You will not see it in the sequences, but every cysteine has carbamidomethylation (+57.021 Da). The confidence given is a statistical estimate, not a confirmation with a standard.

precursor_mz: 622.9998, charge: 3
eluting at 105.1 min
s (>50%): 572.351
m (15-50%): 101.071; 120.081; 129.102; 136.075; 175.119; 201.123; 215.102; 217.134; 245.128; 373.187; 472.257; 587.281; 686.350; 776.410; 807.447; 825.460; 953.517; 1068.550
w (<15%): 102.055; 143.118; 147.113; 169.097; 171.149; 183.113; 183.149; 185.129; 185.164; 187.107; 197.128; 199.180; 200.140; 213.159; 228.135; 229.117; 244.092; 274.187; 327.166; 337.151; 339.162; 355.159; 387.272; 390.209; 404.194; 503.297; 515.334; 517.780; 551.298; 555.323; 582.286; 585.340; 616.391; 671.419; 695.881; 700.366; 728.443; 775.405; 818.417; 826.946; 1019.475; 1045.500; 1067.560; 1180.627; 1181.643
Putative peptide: VDPFQVLDQN[-17.0265]GVGQLVR 0.40; or something else 0.60
What each peak is: [(572.35, "y5"), (373.19, "internal PFQ"), (175.12, "y1"), (217.13, "internal PF-28"), (1068.55, "y10"), (120.08, "immonium F"), (686.35, "b6"), (245.13, "internal PF"), (101.07, "immonium Q"), (472.26, "internal PFQV"), (587.28, "b5"), (201.12, "internal LD-28"), (825.46, "y8"), (953.52, "y9"), (215.10, "b2"), (387.27, "y3"), (274.19, "y2"), (700.37, "internal PFQVLD"), (185.16, "internal VL-28"), (187.11, "a2"), (244.09, "internal DQ"), (728.44, "y7"), (229.12, "internal LD"), (585.34, "internal PFQVL"), (213.16, "internal VL"), (555.32, "y5-17"), (826.95, "y15^2+"), (695.88, "y13-18^2+"), (515.33, "y4"), (228.14, "internal QV"), (200.14, "internal QV-28"), (671.42, "y6")]

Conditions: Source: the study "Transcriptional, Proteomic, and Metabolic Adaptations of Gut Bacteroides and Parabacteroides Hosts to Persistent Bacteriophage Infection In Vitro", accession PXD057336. Digestion was done with trypsin. Instrument: Orbitrap Exploris 480; fragmentation: HCD.